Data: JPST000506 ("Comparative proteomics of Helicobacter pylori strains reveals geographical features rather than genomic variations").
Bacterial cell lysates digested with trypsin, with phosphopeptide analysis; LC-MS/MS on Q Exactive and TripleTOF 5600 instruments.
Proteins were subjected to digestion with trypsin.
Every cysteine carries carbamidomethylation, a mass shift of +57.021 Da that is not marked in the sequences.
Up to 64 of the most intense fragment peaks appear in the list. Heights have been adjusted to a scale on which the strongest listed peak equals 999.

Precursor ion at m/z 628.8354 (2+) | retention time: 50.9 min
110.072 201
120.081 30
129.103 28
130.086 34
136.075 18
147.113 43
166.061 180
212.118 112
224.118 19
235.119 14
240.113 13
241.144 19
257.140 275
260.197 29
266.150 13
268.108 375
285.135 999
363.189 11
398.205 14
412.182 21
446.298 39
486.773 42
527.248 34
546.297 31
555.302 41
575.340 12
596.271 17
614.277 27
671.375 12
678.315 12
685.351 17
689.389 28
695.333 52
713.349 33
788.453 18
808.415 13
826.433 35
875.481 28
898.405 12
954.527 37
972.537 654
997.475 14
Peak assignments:
147.113 → y1 +K
260.197 → y2 +I
446.298 → y4 +SV
575.340 → y5 +E
689.389 → y6 +N
788.453 → y7 +V
875.481 → y8 +S
972.537 → y9 +P
486.773 → y9²⁺
555.302 → y10²⁺ +H
285.135 → b2 +FH
898.405 → b8
997.475 → b9 +V
129.103 → y1-H2O
130.086 → y1-NH3
671.375 → y6-H2O
954.527 → y9-H2O
546.297 → y10-H2O²⁺
257.140 → a2
235.119 → internal-HP
398.205 → internal-PSVN
527.248 → internal-PSVNE
614.277 → internal-PSVNES
110.072 → imm H
120.081 → imm F
Interpretation: FHPSVNESVIK [very high]
Modifications: none | Monoisotopic mass: 1255.6561 Da | Precursor mass error: +0.1 ppm | Cleavages seen: 10 of 10 | Protein's organism: Helicobacter pylori